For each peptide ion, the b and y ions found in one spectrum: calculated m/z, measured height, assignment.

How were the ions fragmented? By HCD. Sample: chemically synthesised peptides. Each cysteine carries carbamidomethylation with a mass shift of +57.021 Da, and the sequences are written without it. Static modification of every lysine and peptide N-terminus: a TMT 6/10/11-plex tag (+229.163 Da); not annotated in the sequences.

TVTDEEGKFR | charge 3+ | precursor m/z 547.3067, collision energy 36
BEGIN PEAKS
175.1190  21 = y1
322.1874  3 = y2
331.2179  10 = b1
340.2263  1 = y3^2
368.7370  32 = y4^2
430.2863  10 = b2
433.2583  28 = y5^2
497.7796  100 = y6^2
531.3340  7 = b3
555.2931  2 = y7^2
605.8169  6 = y8^2
646.3609  60 = b4
655.3511  13 = y9^2
659.8664  15 = b8^2
733.4006  18 = b9^2
736.4667  2 = y4
775.4035  16 = b5
904.4461  7 = b6
1210.6266  2 = y8
END PEAKS

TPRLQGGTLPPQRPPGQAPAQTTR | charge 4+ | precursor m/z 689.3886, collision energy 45
BEGIN PEAKS
175.1190  60 = y1
276.1666  9 = y2
292.6895  15 = b3^2
331.2179  41 = b1
337.1850  5 = y6^2
377.2143  4 = y3
441.7716  3 = b6^2
470.2823  5 = b7^2
505.2729  6 = y4
513.7700  7 = y10^2
520.8062  62 = b8^2
544.6563  5 = b13^3
562.2964  23 = y11^2
576.3100  9 = y5
577.3481  80 = b9^2
584.3718  3 = b3
625.8746  13 = b10^2
628.3653  6 = b16^3
640.3469  4 = y12^2
671.0515  11 = b17^3
673.3628  45 = y6
694.7305  12 = b18^3
697.4558  4 = b4
704.3762  5 = y13^2
727.0814  4 = b19^3
738.4302  8 = b12^2
744.3999  28 = y7
750.7605  4 = b20^3
752.9026  31 = y14^2
801.4290  49 = y15^2
857.9710  5 = y16^2
872.4584  10 = y8
908.4948  5 = y17^2
929.4799  29 = y9
937.0056  4 = y18^2
965.5163  15 = y19^2
1006.0735  4 = b17^2
1026.5327  41 = y10
1029.5457  6 = y20^2
1040.6050  18 = b8
1041.5922  10 = b18^2
1123.5854  100 = y11
1153.6891  23 = b9
END PEAKS

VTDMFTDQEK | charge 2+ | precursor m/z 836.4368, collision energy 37
BEGIN PEAKS
329.2386  44 = b1
376.2757  43 = y1
430.2863  15 = b2
505.3183  17 = y2
545.3132  100 = b3
633.3769  45 = y3
676.3537  27 = b4
748.4039  14 = y4
823.4221  16 = b5
849.4515  16 = y5
924.4698  6 = b6
996.5200  10 = y6
1039.4967  29 = b7
1127.5604  14 = y7
1167.5553  6 = b8
1242.5874  5 = y8
1296.5979  5 = b9
1343.6350  10 = y9
END PEAKS

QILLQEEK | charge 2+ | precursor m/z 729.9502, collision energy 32
BEGIN PEAKS
358.2288  87 = b1
376.2757  90 = y1
471.3128  68 = b2
505.3183  55 = y2
584.3969  100 = b3
634.3609  32 = y3
697.4810  41 = b4
762.4195  46 = y4
825.5396  26 = b5
875.5035  61 = y5
954.5822  24 = b6
988.5876  47 = y6
1083.6248  31 = b7
1101.6716  53 = y7
END PEAKS

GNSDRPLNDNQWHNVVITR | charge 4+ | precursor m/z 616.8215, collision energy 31
BEGIN PEAKS
175.1190  11 = y1
276.1666  3 = y2
380.2010  17 = b5^2
389.2507  11 = y3
419.7483  29 = y7^2
485.2694  6 = b7^2
488.3191  31 = y4
512.7880  6 = y8^2
542.2908  9 = b8^2
587.3875  31 = y5
588.6185  23 = b13^3
599.8043  49 = b9^2
603.2936  14 = b4
626.6329  54 = b14^3
633.8387  9 = y10^2
656.8258  29 = b10^2
659.6556  23 = b15^3
692.6785  6 = b16^3
701.4304  77 = y6
720.8551  100 = b11^2
748.3737  3 = y12^2
813.8947  54 = b12^2
838.4894  37 = y7
853.4421  9 = y14^2
882.4242  3 = b13^2
1024.5687  6 = y8
END PEAKS

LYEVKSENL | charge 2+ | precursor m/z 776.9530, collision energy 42
BEGIN PEAKS
246.1448  2 = y2
343.2543  91 = b1
506.3176  40 = b2
546.3469  16 = b5^2
589.8629  6 = b6^2
635.3602  100 = b3
654.3842  11 = b7^2
711.4056  6 = b8^2
734.4286  34 = b4
819.4774  23 = y5
918.5458  13 = y6
1047.5884  8 = y7
1210.6517  12 = y8
END PEAKS

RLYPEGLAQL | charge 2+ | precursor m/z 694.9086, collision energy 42
BEGIN PEAKS
132.1019  13 = y1
260.1605  5 = y2
386.2713  23 = b1
444.7607  38 = b5^2
473.2714  100 = b6^2
499.3554  7 = b2
529.8134  45 = b7^2
565.3320  24 = b8^2
629.3613  8 = b9^2
630.3457  2 = y6
662.4187  15 = b3
727.3985  1 = y7
888.5141  18 = b5
945.5355  52 = b6
1058.6196  18 = b7
1129.6567  9 = b8
END PEAKS

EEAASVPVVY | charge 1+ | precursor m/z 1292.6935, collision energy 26
BEGIN PEAKS
359.2128  1 = b1
477.2708  3 = y4
488.2554  3 = b2
559.2925  4 = b3
630.3297  10 = b4
717.3616  29 = b5
816.4301  100 = b6
913.4828  2 = b7
1012.5513  13 = b8
1111.6196  19 = b9
END PEAKS

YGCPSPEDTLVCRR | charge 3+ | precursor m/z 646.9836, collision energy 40
BEGIN PEAKS
166.1137  1 = y2^2
175.1190  45 = y1
246.1290  2 = y3^2
295.6632  4 = y4^2
331.2201  3 = y2
352.2052  5 = y5^2
393.2336  16 = b1
402.7291  57 = y6^2
450.2550  30 = b2
460.2426  11 = y7^2
491.2507  4 = y3
573.2902  36 = y9^2
590.3192  4 = y4
610.2856  100 = b3
616.8062  2 = y10^2
665.3326  10 = y11^2
703.4032  2 = y5
707.3384  3 = b4
745.3480  3 = y12^2
773.8587  7 = y13^2
794.3704  31 = b5
804.4509  6 = y6
882.9160  4 = b13^2
891.4232  11 = b6
919.4778  2 = y7
1020.4658  4 = b7
1135.4928  12 = b8
1145.5731  3 = y9
1236.5404  3 = b9
1329.6580  2 = y11
END PEAKS

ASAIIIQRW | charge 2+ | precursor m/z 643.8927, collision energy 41
BEGIN PEAKS
205.0972  4 = y1
301.2073  14 = b1
361.1983  5 = y2
388.2393  15 = b2
459.2765  49 = b3
489.2568  5 = y3
541.8478  6 = b8^2
572.3605  100 = b4
602.3409  5 = y4
685.4446  69 = b5
715.4250  5 = y5
798.5287  16 = b6
828.5090  4 = y6
899.5461  6 = y7
926.5872  8 = b7
986.5782  13 = y8
END PEAKS

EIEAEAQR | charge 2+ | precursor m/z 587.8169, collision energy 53
BEGIN PEAKS
175.1190  100 = y1
303.1775  9 = y2
359.2128  94 = b1
374.2146  29 = y3
472.2969  34 = b2
503.2572  2 = y4
574.2944  10 = y5
601.3395  62 = b3
672.3766  25 = b4
703.3369  3 = y6
801.4192  11 = b5
816.4210  4 = y7
END PEAKS